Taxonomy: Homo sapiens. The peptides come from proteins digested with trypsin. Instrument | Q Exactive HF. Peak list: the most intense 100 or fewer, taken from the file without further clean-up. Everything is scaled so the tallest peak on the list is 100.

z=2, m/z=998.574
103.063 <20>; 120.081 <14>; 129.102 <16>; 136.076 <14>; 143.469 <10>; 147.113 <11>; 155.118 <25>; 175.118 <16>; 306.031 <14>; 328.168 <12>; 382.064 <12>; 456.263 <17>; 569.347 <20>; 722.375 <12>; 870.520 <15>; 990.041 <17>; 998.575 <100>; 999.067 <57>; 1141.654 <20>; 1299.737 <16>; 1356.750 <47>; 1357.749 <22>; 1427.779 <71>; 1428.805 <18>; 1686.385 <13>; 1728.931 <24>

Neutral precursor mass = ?
1995.133 Da [(m/z − 1.00728) × 2].

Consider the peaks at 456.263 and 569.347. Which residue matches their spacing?
The two peaks differ by 113.084; this matches leucine or isoleucine (L/I), residue mass 113.084.

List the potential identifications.
1. [Delta:H(2)C(2)]-KLGMIAGGTGITPMLQLIR (0.85)

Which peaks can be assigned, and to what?
m/z 175.118: y1
m/z 870.520: y7
m/z 1141.654: y10
m/z 1299.737: y12
m/z 1356.750: y13
m/z 1427.779: y14
m/z 1728.931: y17
m/z 155.118: b1
m/z 456.263: b4
m/z 569.347: b5
m/z 990.041: precursor-NH3++
m/z 998.575: precursor++
m/z 1357.749: y13 13C

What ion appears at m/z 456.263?
mz=456.263; ion=b4; description=the first 4 residues (KLGM), charge 1+